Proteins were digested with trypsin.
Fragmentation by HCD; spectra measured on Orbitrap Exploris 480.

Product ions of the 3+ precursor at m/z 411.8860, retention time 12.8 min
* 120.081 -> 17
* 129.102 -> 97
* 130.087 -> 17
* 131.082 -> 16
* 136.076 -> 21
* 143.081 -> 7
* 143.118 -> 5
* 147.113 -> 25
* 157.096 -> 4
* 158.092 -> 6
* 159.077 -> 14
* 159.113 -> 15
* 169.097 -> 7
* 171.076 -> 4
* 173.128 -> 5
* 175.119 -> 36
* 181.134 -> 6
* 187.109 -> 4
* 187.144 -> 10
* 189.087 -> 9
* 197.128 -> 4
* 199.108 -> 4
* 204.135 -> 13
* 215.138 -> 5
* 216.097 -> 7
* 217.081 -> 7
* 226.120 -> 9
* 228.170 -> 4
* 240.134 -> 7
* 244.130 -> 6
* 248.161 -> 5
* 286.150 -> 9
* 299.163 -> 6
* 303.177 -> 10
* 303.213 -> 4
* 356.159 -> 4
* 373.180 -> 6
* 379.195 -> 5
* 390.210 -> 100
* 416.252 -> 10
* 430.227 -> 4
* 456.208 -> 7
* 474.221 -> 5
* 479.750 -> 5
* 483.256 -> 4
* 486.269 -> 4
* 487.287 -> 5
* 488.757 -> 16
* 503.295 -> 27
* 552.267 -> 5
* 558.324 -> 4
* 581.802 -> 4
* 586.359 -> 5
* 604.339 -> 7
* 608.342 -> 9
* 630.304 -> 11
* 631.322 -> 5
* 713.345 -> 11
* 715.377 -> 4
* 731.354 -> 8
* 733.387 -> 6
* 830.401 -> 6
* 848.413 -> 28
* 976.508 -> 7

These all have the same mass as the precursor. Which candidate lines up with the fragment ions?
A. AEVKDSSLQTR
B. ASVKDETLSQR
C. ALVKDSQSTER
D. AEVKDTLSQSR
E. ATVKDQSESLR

B (ASVKDETLSQR). Matched ions (b and y): 5 for A, 13 for B, 2 for C, 3 for D and 2 for E.

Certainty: confident
Identified fragments: 131.082 [a2]; 158.092 [y1-17]; 159.077 [b2]; 159.113 [SV-28 internal]; 169.097 [SV-18 internal]; 175.119 [y1]; 187.109 [SV internal]; 187.144 [TL-28 internal]; 197.128 [TL-18 internal]; 215.138 [TL internal]; 216.097 [SQ internal]; 228.170 [VK internal]; 240.134 [b3-18]; 244.130 [KD internal]; 286.150 [y2-17]; 303.177 [y2]; 373.180 [y3-17]; 390.210 [y3]; 430.227 [SVKD internal]; 474.221 [KDET internal]; 479.750 [y8-18(2+)]; 483.256 [b5-18]; 486.269 [y4-17]; 488.757 [y8(2+)]; 503.295 [y4]; 581.802 [y10(2+)]; 604.339 [y5]; 630.304 [b6]; 713.345 [b7-18]; 715.377 [y6-18]; 731.354 [b7]; 733.387 [y6]; 830.401 [y7-18]; 848.413 [y7]; 976.508 [y8]